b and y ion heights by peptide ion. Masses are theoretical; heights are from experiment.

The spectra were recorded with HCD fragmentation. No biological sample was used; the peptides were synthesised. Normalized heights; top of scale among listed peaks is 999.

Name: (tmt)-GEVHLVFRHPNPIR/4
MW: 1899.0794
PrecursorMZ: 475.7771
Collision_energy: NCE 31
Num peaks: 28
175.1190 261 y1
298.6794 282 y5 2+
326.6844 999 b4 2+
367.2088 22 y6 2+
383.2265 217 b5 2+
385.2558 239 y3
416.2343 413 b2
416.9156 65 y10 3+
432.7607 65 b6 2+
435.5857 43 b9 3+
445.2594 43 y7 2+
462.6020 239 y11 3+
495.6248 152 y12 3+
499.2987 65 y4
505.9509 130 b11 3+
506.2949 152 b7 2+
515.3027 652 b3
518.7936 348 y8 2+
538.3018 43 b12 3+
568.3278 825 y9 2+
575.9965 43 b13 3+
584.3455 87 b8 2+
596.3515 87 y5
624.8698 717 y10 2+
652.3616 109 b4
652.8749 109 b9 2+
693.3993 43 y11 2+
733.4104 43 y6

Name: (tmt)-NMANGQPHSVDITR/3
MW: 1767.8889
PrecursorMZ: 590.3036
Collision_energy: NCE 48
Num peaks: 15
175.1190 440 y1
276.1666 100 y2
344.2131 999 b1
389.2507 539 y3
414.2221 40 y7 2+
475.2536 789 b2
504.2776 100 y4
546.2907 579 b3
603.3461 130 y5
660.3337 350 b4
690.3781 420 y6
717.3551 280 b5
827.4370 90 y7
845.4137 120 b6
924.4897 100 y8

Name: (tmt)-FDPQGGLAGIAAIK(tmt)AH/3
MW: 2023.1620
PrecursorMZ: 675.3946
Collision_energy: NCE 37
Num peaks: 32
156.0768 999 y1
227.1139 270 y2
292.6895 40 y3 2+
349.2315 40 y4 2+
377.2386 40 b1
384.7501 60 y5 2+
420.2687 130 y6 2+
476.8107 20 y7 2+
492.2656 340 b2
505.3214 30 y8 2+
540.8400 30 y9 2+
584.3718 180 y3
654.4035 30 y12 2+
697.4558 110 y4
717.3769 80 b4
766.9592 30 y14 2+
768.4929 160 y5
774.3984 40 b5
831.4199 390 b6
839.5300 290 y6
899.5350 70 b14 2+
935.0535 80 b15 2+
944.5039 110 b7
952.6141 20 y7
1009.6356 100 y8
1015.5410 70 b8
1072.5625 260 b9
1080.6727 60 y9
1185.6465 30 b10
1193.7567 60 y10
1256.6836 20 b11
1327.7208 20 b12

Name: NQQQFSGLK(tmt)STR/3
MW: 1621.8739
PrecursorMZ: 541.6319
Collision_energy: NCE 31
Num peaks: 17
175.1190 333 y1
243.1088 215 b2
276.1666 11 y2
360.7319 64 y4 2+
363.1987 43 y3
371.1674 64 b3
417.2740 32 y5 2+
445.7847 333 y6 2+
489.3007 408 y7 2+
499.2259 11 b4
562.8349 623 y8 2+
626.8642 752 y9 2+
674.3646 301 b10 2+
690.8935 999 y10 2+
724.8884 140 b11 2+
754.9228 21 y11 2+
1124.6625 11 y8